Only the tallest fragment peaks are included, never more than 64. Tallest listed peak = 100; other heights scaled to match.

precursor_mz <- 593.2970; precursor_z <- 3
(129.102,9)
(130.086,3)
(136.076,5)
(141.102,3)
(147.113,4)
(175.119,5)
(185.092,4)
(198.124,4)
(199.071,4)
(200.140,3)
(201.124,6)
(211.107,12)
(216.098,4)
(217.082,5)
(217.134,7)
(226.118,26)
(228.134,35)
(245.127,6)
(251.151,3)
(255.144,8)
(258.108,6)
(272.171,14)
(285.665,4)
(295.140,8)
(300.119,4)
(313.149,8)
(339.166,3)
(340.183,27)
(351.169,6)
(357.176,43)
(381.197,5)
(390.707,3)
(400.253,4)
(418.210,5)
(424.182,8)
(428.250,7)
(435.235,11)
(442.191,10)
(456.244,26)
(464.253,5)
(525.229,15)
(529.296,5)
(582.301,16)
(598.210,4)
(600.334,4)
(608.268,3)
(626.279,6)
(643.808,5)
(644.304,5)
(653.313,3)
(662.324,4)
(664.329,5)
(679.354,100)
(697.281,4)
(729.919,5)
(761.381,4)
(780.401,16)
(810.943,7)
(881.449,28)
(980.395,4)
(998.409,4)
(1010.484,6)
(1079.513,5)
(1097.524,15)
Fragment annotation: y1 at 175.119, y2 at 272.171, y3 at 435.235, y4 at 582.301, y5 at 679.354, y5²⁺ at 340.183, y6 at 780.401, y6²⁺ at 390.707, y7 at 881.449, y8 at 1010.484, y9 at 1097.524, b2 at 228.134, b3 at 357.176, b4 at 456.244, y2-NH3 at 255.144, y3-NH3 at 418.210, y5-NH3 at 662.324, y9-H2O at 1079.513, y11-NH3²⁺ at 653.313, b2-NH3 at 211.107, b3-H2O at 339.166, b6-NH3 at 664.329, a2 at 200.140, a4 at 428.250, internal PQ-CO at 198.124, internal SE-H2O at 199.071, internal QS at 216.098, internal SE at 217.082, internal PF-CO at 217.134, internal PQ at 226.118, internal PF at 245.127, internal QE at 258.108, internal PQS-H2O at 295.140, internal PQS at 313.149, internal PQSE at 442.191, immonium Y at 136.076
Leading candidate: VQEVPQSETTPFYPR
Chance of being right: 0.99
Share of listed intensity explained: 78%; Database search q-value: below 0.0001; Protein: GDP-mannose 4,6-dehydratase (gmd, A0A1H4MB17); Residues: 139-153; Order taken from the database: V1-Q2, P5-Q6

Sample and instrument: The sample comes from Maribacter sp. MAR_2009_72. Sample conditions: strain: MAR_2009_72 (DSM 29384); material: cells; medium: HaHa_100V with 0.3 g/L casamino acids; treatment: galactose; dose: 2 g/L; time: harvest at OD600 0.25. Digestion of the proteins employed trypsin. Fragment spectra were generated by HCD and measured on Q Exactive HF.